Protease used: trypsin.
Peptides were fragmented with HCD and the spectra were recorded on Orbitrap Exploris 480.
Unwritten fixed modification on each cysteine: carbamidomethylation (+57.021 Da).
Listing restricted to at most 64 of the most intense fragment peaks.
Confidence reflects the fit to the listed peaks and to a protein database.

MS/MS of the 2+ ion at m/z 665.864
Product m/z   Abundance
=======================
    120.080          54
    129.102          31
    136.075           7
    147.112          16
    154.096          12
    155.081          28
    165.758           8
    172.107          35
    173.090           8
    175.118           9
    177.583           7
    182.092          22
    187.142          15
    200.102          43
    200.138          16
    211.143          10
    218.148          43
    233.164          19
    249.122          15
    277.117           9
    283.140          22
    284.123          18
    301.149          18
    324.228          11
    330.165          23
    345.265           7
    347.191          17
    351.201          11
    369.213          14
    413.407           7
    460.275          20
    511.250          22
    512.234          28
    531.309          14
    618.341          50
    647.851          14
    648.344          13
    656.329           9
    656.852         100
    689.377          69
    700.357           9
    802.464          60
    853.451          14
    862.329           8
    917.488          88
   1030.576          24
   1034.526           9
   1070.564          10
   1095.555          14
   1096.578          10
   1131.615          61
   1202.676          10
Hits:
  QATLDLASALEAK (99%)
Explained intensity: 73%
Cleavages seen: 11 of 12
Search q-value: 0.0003
Measured neutral mass: 1329.713 Da
Stretches of unproven order: Q1-A2
Fragment assignments:
129.102  y1-H2O
147.112  y1
155.081  internal AT-H2O
172.107  a2
173.090  internal AT
182.092  b2-H2O
200.102  b2
200.138  y2-H2O
218.148  y2
283.140  b3-H2O
284.123  b3-NH3
301.149  b3
330.165  y3-NH3
347.191  y3
460.275  y4
511.250  b5-H2O
512.234  b5-NH3
531.309  y5
618.341  y6
656.852  precursor-H2O²⁺
689.377  y7
802.464  y8
917.488  y9
1030.576  y10
1095.555  b11-H2O
1131.615  y11